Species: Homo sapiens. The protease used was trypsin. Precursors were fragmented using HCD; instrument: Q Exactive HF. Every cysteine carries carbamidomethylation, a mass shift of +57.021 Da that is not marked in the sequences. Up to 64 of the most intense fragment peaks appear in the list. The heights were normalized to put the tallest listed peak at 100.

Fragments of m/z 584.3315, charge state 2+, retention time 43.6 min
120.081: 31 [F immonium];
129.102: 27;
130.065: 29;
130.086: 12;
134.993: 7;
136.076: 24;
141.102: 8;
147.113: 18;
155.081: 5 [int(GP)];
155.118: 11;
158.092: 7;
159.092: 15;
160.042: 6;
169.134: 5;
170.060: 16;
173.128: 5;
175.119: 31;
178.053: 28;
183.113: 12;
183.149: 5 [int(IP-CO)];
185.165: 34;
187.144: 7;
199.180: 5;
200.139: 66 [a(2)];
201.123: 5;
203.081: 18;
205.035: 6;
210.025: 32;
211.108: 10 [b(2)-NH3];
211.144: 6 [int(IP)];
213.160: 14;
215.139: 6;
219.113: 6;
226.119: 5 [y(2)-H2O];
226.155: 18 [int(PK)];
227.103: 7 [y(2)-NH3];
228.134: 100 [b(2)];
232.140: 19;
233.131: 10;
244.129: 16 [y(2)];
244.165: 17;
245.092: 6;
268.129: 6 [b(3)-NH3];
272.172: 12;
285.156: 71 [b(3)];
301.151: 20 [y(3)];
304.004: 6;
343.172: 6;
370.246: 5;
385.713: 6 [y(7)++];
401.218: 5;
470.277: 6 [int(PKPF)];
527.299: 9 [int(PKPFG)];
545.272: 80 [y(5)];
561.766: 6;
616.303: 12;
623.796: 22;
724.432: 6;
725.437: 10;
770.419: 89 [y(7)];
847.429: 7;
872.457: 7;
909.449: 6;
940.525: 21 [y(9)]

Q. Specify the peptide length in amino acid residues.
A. Its length is 11 residues.

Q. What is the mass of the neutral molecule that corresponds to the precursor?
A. That works out to 1166.648 Da: (m/z − 1.00728) × 2.

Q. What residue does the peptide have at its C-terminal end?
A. Glutamine, written Q.

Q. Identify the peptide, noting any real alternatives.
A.
- NLGIPKPFGPQ	secure

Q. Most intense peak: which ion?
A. The signal at m/z 228.134 corresponds to b(2), namely the first 2 residues (NL), charge 1+.